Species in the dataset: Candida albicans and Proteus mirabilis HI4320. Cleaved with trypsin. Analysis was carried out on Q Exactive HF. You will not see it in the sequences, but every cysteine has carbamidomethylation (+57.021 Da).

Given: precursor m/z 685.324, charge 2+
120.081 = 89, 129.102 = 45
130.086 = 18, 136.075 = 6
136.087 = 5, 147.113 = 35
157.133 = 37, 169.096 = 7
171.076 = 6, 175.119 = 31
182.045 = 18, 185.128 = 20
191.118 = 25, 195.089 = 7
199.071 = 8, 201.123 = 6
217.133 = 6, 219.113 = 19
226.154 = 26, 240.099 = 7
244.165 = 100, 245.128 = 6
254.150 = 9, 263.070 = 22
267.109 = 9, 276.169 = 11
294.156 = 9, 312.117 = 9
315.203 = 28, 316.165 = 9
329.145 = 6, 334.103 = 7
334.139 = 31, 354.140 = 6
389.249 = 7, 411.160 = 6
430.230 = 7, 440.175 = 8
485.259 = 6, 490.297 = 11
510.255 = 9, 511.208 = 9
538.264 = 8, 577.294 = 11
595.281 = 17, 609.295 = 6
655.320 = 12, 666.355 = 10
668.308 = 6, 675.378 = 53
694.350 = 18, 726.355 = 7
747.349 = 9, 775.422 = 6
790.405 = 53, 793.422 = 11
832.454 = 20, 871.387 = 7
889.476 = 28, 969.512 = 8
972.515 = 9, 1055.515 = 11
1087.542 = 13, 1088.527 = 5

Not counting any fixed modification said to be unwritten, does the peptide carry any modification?
Yes, it bears oxidation on M4.

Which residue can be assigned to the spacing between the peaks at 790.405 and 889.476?
A gap of 99.071 fits valine (V), residue mass 99.068.

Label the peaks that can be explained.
[(120.081, "imm(F)"), (175.119, "y1"), (191.118, "a2"), (219.113, "b2"), (276.169, "y2"), (334.139, "b3"), (389.249, "y3"), (490.297, "y4"), (675.378, "y6"), (790.405, "y7"), (889.476, "y8"), (972.515, "y9-CH4SO"), (1087.542, "y10-CH4SO")]

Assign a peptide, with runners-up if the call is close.
FADM(+15.99)VDGQTITR, 99%
Further peaks fit a co-eluting peptide: ALSEHGVVFDAPK (2+, m/z 685.36): y1 147.113, b2 185.128, y2 244.165, y3 315.203, y4 430.230, b5 538.264, y5 577.294, b6 595.281, b7 694.350, b8 793.422, y8 832.454, y9 969.512, b10 1055.515